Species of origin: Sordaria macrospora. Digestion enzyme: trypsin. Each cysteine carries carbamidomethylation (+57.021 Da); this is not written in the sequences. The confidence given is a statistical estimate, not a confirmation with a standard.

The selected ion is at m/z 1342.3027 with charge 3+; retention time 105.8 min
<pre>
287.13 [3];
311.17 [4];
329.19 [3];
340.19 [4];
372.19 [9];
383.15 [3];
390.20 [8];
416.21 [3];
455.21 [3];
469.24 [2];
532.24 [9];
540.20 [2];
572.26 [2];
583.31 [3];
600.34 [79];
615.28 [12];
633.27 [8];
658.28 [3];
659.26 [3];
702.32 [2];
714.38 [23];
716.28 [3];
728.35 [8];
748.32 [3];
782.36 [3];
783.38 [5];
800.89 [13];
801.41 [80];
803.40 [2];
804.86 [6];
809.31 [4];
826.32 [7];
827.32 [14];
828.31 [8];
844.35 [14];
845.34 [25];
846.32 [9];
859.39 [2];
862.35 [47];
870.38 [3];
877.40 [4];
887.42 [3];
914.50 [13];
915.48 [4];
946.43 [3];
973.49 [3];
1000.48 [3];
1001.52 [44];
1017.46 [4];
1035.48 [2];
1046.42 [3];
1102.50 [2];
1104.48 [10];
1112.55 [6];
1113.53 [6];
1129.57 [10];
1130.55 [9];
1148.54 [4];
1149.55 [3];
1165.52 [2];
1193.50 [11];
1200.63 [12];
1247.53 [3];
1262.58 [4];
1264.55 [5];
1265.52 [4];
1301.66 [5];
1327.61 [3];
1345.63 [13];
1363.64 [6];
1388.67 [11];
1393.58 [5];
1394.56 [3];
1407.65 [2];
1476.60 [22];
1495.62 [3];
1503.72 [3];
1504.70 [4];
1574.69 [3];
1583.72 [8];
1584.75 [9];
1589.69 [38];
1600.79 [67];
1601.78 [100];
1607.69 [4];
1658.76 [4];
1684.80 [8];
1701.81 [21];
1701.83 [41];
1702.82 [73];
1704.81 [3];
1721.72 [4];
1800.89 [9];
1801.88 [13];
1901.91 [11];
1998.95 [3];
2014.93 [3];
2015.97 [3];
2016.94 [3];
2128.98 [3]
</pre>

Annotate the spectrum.
1601.78 (y15 isotope); 801.41 (y7); 600.34 (y5); 1702.82 (y16 isotope); 1600.79 (y15); 862.35 (b9); 1001.52 (y9); 1701.83 (y16); 1589.69 (b16-H2O); 845.34 (b9-NH3); 714.38 (y6); 1476.60 (b15-H2O); 844.35 (b9-H2O); 800.89 (y15++); 914.50 (y8); 1200.63 (y11); 1193.50 (b12); 1901.91 (y18); 1129.57 (y10); 372.19 (y3-H2O); 1800.89 (y17); 532.24 (int(PSFAE)); 1684.80 (y16-NH3); 390.20 (y3); 1583.72 (y15-NH3); 1112.55 (y10-NH3); 1393.58 (b14); 1301.66 (y12); 1264.55 (b13); 1721.72 (b17-NH3); 340.19 (int(PLE)); 659.26 (b7-NH3); 1998.95 (y19-NH3); 2015.97 (y19); 416.21 (int(NTVT)); 1046.42 (b11); 716.28 (b8-NH3); 1503.72 (y14); 1247.53 (b13-NH3); 658.28 (b7-H2O); 287.13 (b3); 583.31 (y5-NH3)

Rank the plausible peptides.
TQGSSNTGEPSFAETIMSALNTVTPDSTAQSISNPLENK
Confidence: secure, 99%

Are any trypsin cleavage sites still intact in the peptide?
Missed cleavages: none.

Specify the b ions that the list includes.
b3, b9, b11, b12, b13 and b14.